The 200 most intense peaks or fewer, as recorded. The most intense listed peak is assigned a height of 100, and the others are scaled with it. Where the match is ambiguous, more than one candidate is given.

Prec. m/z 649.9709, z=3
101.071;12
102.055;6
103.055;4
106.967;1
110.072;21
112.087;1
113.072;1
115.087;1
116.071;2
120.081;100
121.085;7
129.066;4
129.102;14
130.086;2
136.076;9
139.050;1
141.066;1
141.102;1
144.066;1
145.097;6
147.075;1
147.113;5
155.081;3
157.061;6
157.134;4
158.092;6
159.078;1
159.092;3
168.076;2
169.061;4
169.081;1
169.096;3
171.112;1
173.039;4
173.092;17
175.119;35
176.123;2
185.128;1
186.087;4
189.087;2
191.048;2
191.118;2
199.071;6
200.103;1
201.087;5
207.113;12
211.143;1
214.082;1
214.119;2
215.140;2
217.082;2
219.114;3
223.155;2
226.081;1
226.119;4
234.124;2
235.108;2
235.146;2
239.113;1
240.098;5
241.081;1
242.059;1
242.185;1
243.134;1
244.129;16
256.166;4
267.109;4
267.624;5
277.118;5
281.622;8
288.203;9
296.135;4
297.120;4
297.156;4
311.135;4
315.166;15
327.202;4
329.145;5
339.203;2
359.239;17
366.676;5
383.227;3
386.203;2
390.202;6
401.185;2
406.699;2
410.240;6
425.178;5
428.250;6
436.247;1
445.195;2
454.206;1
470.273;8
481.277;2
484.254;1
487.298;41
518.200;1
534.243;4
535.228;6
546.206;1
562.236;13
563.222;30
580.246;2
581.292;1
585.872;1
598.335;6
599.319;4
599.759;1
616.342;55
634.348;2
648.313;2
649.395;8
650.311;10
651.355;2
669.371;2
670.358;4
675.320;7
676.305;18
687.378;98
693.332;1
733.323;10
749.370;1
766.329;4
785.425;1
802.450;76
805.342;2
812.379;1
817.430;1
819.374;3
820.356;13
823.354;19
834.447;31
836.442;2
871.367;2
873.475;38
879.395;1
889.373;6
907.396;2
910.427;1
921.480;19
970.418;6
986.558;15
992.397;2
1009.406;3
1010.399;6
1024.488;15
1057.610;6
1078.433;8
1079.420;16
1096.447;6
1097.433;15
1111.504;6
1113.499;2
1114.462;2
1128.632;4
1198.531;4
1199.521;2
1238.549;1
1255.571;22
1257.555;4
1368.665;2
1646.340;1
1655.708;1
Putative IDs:
#1 QGQEHIGSSCSFAEQALR, 99%
Intensity explained: 62% | Bonds covered: 13 of 17 | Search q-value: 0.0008 | Source protein: Tripartite motif-containing protein 3 (TRIM3, O75382) | Protein positions: 243-260 | Species: Homo sapiens | Precursor neutral mass: 1946.891 Da | Residues whose order the peaks leave open: Q3-H5, G7-S9
Peak identities: 101.071: a1, 102.055: immonium E, 110.072: immonium H, 112.087: immonium R-NH3, 120.081: immonium F, 121.085: immonium F iso1, 157.134: int AL-CO, 158.092: a2, 168.076: b2-H2O, 169.061: b2-NH3, 171.112: int IG, 173.039: int SC-H2O, 173.092: int AE-CO, 175.119: y1, 176.123: y1 iso1, 185.128: int AL, 186.087: b2, 191.048: int SC, 191.118: int FA-CO, 200.103: int QA, 201.087: int AE, 207.113: int SF-CO, 219.114: int FA, 235.108: int SF, 239.113: int EH-CO, 267.109: int EH, 281.622: b5-H2O++, 288.203: y2, 296.135: b3-H2O, 297.120: b3-NH3, 311.135: int AEQ-H2O, 329.145: int AEQ, 359.239: y3, 366.676: b7-H2O++, 425.178: b4-H2O, 470.273: y4-NH3, 487.298: y4, 562.236: b5-H2O, 563.222: b5-NH3, 580.246: b5, 598.335: y5-H2O, 599.319: y5-NH3, 616.342: y5, 669.371: y6-H2O, 670.358: y6-NH3, 675.320: b6-H2O, 676.305: b6-NH3, 687.378: y6, 693.332: b6, 733.323: b7-NH3, 819.374: b8-H2O, 820.356: b8-NH3, 834.447: y7, 907.396: b9-NH3, 910.427: y17++, 921.480: y8, 1009.406: b10-H2O, 1010.399: b10-NH3, 1024.488: y9, 1096.447: b11-H2O, 1097.433: b11-NH3, 1114.462: b11, 1238.549: y12-NH3, 1255.571: y12, 1368.665: y13

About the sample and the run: The specimen is from Homo sapiens. Conditions of this sample: strain: MCF7; material: whole cell lysate; extract: affinity pull-down on immobilised UNC0965 (biotinylated UNC0638). enzyme=trypsin. The instrument used was Q Exactive. The peak lists were processed by MaxQuant, which moves fragments of known charge to their 1+ m/z.